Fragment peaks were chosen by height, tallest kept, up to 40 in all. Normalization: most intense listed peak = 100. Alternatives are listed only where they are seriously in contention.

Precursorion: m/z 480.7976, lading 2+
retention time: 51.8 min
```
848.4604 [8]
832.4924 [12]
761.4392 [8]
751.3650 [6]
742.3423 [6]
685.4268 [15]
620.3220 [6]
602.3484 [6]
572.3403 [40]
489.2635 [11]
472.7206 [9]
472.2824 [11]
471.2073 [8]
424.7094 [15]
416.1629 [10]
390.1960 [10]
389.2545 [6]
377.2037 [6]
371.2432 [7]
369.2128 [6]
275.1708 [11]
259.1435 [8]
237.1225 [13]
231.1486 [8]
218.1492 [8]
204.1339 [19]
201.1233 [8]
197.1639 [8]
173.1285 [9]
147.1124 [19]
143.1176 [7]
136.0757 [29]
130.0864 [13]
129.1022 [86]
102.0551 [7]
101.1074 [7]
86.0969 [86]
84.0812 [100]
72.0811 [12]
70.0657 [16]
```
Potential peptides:
1. KFLPSIAGK (confidence 0.99)
Calculated mass: 959.5804 Da | Error: +0.3 ppm | Bonds covered: 6 of 8
Marked peaks: y1 at 147.1124, y2 at 204.1339, y3 at 275.1708, y6 at 572.3403, y7 at 685.4268, y8 at 832.4924, b3 at 389.2545, y1-18 at 129.1022, y1-17 at 130.0864, b2-17 at 259.1435, b3-18 at 371.2432, a1 at 101.1074, precursor-17^2 at 472.2824, int. PSIA at 369.2128, imm(P) at 70.0657, imm(K-17) at 84.0812, imm(L/I) at 86.0969

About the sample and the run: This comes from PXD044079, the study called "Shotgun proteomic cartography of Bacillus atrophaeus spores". Biological source: Bacillus atrophaeus ATCC 9372. Conditions of this sample: strain: ATCC 9372; material: spores; extract: SDS-PAGE single band, trypsin digest. Peptides were generated by digestion with trypsin. The mass spectrometer used for acquisition was Q Exactive HF.